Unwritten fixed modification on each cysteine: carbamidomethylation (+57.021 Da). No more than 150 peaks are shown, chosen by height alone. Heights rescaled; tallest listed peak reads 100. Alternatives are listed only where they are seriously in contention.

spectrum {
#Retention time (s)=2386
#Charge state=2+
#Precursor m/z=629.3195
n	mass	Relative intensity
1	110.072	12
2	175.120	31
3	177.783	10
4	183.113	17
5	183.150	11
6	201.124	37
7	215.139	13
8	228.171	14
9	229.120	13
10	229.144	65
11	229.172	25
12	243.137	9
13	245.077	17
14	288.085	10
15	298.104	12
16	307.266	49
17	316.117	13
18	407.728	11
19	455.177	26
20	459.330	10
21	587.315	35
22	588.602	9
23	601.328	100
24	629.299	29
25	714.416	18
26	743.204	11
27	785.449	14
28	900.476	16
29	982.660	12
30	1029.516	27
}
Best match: EVEDALPITDR
Assignment confidence: near certain
Competing matches: none close
Calculated mass: 1256.6248 Da | Explained intensity: 46% | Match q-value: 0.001 | Observed mass: 1256.624 Da | Residues whose order the peaks leave open: E1-V2, P7-D10
Assigned peaks: 601.328: y5 | 201.124: a2 | 175.120: y1 | 1029.516: y9 | 455.177: b4-18 | 714.416: y6 | 245.077: int ED | 900.476: y8 | 785.449: y7 | 215.139: int IT | 229.120: b2

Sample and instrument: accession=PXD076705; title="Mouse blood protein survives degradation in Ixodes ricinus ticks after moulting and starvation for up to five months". The sample analysed here came from Ixodes ricinus. Sample conditions: material: whole tick protein extract (pooled ticks). Digestion was done with trypsin. Instrument used: Q Exactive HF. Fragmentation used: HCD.